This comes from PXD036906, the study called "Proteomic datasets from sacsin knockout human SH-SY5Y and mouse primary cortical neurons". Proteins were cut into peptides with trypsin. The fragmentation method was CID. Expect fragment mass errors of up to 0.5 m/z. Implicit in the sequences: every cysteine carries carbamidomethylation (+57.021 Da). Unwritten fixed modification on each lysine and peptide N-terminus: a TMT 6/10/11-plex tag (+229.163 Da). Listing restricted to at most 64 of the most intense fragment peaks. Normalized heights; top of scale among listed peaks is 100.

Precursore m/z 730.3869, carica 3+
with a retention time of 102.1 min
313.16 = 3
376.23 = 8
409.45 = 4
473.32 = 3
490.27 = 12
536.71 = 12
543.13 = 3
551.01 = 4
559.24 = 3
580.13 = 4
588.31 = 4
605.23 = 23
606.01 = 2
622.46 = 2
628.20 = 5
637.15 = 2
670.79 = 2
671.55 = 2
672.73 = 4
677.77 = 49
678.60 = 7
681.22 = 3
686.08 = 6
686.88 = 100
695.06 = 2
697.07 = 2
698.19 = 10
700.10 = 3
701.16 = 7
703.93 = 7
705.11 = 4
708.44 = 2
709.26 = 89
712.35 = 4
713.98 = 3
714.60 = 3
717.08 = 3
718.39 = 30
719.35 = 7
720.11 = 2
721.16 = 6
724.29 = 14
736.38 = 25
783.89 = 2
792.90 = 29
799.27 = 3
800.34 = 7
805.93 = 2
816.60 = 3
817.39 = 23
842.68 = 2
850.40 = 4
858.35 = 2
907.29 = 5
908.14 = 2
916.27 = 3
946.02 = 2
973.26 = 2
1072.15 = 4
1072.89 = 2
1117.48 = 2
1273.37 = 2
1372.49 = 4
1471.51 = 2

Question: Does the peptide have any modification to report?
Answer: No, nothing to report.

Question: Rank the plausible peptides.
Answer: SSFYGSDVSNVVLDNK
Probability: 0.99

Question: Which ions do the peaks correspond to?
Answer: 376.23 y1, 473.32 y2-NH3, 490.27 y2, 536.71 b8++, 559.24 y8++, 580.13 b9++, 588.31 y3-NH3, 605.23 y3, 628.20 b10-H2O++, 677.77 b11-H2O++, 686.88 b11++, 718.39 y4, 719.35 y4 M+1, 724.29 p-H2O+++, 736.38 b12++, 792.90 b13++, 817.39 y5, 850.40 b14++, 858.35 b6, 907.29 b15++, 1117.48 y8, 1372.49 b11, 1471.51 b12

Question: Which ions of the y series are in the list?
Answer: y1, y2, y3, y4, y5 and y8.

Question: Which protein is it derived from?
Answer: Trafficking kinesin-binding protein 1 (Trak1, Q6PD31), residues 444 to 459 (not unique: other genes encoding it, 1).